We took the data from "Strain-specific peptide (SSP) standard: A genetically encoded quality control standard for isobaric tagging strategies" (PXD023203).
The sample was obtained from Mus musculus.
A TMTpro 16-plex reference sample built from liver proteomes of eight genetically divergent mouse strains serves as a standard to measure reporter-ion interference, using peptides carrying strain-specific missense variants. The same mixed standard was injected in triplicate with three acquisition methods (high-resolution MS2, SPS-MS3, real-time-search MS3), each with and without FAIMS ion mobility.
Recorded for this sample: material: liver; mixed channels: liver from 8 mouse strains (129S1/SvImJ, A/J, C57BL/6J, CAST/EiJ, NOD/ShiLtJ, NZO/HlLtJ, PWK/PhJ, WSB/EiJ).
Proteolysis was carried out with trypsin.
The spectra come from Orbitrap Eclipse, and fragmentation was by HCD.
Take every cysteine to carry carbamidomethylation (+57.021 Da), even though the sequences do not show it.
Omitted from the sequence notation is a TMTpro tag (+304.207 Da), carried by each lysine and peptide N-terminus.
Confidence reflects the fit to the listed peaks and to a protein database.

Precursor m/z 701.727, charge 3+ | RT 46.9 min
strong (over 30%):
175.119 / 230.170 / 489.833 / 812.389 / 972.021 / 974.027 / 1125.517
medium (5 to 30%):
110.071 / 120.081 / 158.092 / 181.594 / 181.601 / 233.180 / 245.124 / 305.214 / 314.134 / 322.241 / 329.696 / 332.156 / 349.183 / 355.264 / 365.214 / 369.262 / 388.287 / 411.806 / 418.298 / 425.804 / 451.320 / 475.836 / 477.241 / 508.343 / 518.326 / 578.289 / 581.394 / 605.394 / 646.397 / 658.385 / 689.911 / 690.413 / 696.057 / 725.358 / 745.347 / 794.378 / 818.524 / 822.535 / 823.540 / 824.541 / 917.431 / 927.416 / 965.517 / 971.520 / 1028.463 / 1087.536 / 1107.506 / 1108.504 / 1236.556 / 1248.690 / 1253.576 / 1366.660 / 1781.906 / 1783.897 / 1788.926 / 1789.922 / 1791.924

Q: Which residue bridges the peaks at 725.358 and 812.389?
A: A gap of 87.031 fits serine (S), residue mass 87.032.

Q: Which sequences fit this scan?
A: KLQPTDSFTQSSR [high]

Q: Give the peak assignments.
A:
120.081	imm. F
158.092	y(1)-NH3
175.119	y(1)
245.124	y(2)-NH3
305.214	tag ion
314.134	PTD internal
332.156	y(3)-NH3
349.183	y(3)
369.262	b(1)^2+
425.804	b(2)^2+
477.241	y(4)
489.833	b(3)^2+
578.289	y(5)
646.397	b(6)^2+
689.911	b(7)^2+
690.413	b(7)^2+ isotope
696.057	prec-NH3^3+
725.358	y(6)
794.378	y(7)-H2O
812.389	y(7)
927.416	y(8)
1028.463	y(9)
1107.506	y(10)-H2O
1108.504	y(10)-H2O isotope
1125.517	y(10)
1236.556	y(11)-NH3
1253.576	y(11)
1366.660	y(12)
Another precursor seems to contribute: AAAASAAEAGIATPGTEGER (3+), giving b(3) 518.326, y(7) 745.347, y(9) 917.431, y(11) 1087.536